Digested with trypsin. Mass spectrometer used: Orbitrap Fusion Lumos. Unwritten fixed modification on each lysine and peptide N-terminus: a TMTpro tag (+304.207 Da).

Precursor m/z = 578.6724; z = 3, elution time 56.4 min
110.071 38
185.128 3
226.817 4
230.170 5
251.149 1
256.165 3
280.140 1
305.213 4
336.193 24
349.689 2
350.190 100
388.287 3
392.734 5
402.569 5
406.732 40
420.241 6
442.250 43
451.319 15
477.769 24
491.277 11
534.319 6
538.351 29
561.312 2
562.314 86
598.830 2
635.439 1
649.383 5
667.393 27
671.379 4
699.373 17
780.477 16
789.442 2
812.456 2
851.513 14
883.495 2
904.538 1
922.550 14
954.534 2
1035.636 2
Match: DAAHLAALESK, probability 0.99
PTMs: only the fixed ones
Precursor error: -0.9 ppm
Matched intensity: 89%
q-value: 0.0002
Neutral mass: 1732.995 Da
Matched peaks:
- 110.071: imm H
- 185.128: int LA
- 251.149: int HL
- 256.165: int LAA
- 280.140: int AAH
- 305.213: tag ion
- 350.190: b4 2+
- 406.732: b5 2+
- 420.241: b1
- 442.250: b6 2+
- 451.319: y1
- 477.769: b7 2+
- 491.277: b2
- 538.351: y2
- 562.314: b3
- 598.830: b9 2+
- 649.383: y3-H2O
- 667.393: y3
- 671.379: a4
- 699.373: b4
- 780.477: y4
- 812.456: b5
- 851.513: y5
- 883.495: b6
- 904.538: y6-H2O
- 922.550: y6
- 954.534: b7
- 1035.636: y7